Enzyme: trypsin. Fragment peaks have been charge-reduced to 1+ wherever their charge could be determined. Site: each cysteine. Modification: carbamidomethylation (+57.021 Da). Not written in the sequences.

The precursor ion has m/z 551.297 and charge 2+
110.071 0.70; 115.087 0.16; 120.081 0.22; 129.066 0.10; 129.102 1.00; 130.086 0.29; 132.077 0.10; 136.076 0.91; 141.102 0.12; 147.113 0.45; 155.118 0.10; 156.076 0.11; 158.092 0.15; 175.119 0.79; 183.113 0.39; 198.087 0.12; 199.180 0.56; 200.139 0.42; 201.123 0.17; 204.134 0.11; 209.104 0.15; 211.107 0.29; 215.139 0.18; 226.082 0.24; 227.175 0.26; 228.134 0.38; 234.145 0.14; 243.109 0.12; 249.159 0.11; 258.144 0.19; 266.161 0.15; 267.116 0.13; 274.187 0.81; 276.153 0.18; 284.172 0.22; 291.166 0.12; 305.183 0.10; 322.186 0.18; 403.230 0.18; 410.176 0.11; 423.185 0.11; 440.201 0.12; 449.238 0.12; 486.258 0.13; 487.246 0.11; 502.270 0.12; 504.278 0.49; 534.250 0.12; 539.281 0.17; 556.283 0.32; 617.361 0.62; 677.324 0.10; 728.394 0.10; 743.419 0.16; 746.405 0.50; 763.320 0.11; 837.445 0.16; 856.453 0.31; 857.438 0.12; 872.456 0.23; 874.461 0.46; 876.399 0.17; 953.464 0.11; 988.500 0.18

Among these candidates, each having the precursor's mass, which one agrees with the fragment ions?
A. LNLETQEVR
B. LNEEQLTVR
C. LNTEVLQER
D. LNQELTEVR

Best fit: D

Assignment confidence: confident, 99%
Peak identities: y(1) +R at 175.119 | y(2) +V at 274.187 | y(3) +E at 403.230 | y(4) +T at 504.278 | y(5) +L at 617.361 | y(6) +E at 746.405 | y(7) +Q at 874.461 | y(8) +N at 988.500 | b(2) +LN at 228.134 | y(1)-NH3 at 158.092 | y(4)-NH3 at 487.246 | y(6)-H2O at 728.394 | y(7)-H2O at 856.453 | y(7)-NH3 at 857.438 | b(2)-NH3 at 211.107 | a(2) at 200.139